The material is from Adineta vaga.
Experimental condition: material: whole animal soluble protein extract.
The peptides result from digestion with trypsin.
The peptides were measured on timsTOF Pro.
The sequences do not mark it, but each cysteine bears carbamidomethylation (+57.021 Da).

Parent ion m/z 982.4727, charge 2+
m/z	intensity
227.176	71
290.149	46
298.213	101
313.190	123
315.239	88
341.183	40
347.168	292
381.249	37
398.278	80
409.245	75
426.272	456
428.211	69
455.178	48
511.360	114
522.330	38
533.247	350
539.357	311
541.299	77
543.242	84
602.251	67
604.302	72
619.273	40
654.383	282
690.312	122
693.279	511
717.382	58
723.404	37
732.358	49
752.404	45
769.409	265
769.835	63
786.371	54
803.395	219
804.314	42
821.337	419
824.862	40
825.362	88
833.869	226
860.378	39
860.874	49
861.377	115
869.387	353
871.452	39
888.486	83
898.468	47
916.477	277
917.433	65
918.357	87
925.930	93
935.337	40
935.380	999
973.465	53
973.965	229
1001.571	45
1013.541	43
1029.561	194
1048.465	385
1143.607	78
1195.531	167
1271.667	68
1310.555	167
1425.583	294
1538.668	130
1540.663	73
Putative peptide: ILAQLDDFINQCWGDR (confidence 99%)
Modified residues: only the fixed ones | Elemental formula: C86H130N24O27S | Monoisotopic mass: 1962.9258 Da | Mass error: +2.6 ppm | Explained intensity: 83% | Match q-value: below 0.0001 | Observed mass: 1962.931 Da
Identified fragments:
b2 227.18
y2 290.15
b3 298.21
y3 347.17
a4 398.28
b4-NH3 409.25
b4 426.27
int(AQLD) 428.21
a5 511.36
b5-NH3 522.33
y4 533.25
b5 539.36
b6 654.38
y5 693.28
b7 769.41
y12^2 769.84
y6-NH3 804.31
y6 821.34
y13-H2O^2 824.86
y13-NH3^2 825.36
y13^2 833.87
y14-H2O^2 860.38
y14-NH3^2 860.87
y14^2 869.39
a8 888.49
b8-H2O 898.47
b8 916.48
y7-NH3 918.36
y15^2 925.93
y7 935.38
prec-H2O^2 973.47
prec-NH3^2 973.97
a9 1001.57
b9 1029.56
y8 1048.47
b10 1143.61
y9 1195.53
b11 1271.67
y10 1310.56
y11 1425.58
y12 1538.67